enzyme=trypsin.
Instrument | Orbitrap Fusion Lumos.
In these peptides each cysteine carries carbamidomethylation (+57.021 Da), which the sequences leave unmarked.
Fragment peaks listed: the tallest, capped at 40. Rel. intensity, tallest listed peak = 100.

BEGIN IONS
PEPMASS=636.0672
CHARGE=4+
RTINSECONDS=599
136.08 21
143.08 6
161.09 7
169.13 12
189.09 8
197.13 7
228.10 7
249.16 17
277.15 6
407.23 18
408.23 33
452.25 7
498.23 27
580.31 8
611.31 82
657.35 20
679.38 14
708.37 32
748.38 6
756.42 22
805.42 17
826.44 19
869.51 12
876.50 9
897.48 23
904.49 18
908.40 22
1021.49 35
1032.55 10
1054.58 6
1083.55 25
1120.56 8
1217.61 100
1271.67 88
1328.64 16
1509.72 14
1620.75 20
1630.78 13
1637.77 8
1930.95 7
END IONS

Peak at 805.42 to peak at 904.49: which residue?
Spacing 99.07 -> valine (V), residue mass 99.07.

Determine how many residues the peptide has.
The peptide has 21 residues.

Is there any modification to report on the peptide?
No modifications to list.

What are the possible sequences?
{"ERPDLPPVQYEPVLCSRPTCK": 0.98}

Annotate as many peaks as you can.
136.08 Imm-Y | 169.13 int(PV-CO) | 197.13 int(PV) | 498.23 b4 | 611.31 b5 | 708.37 b6 | 748.38 y6 | 805.42 b7 | 876.50 a8 | 904.49 b8 | 908.40 y7 | 1021.49 y8 | 1032.55 b9 | 1120.56 y9 | 1217.61 y10 | 1328.64 y11-H2O | 1509.72 y12 | 1620.75 y13-NH3 | 1637.77 y13 | 1930.95 y16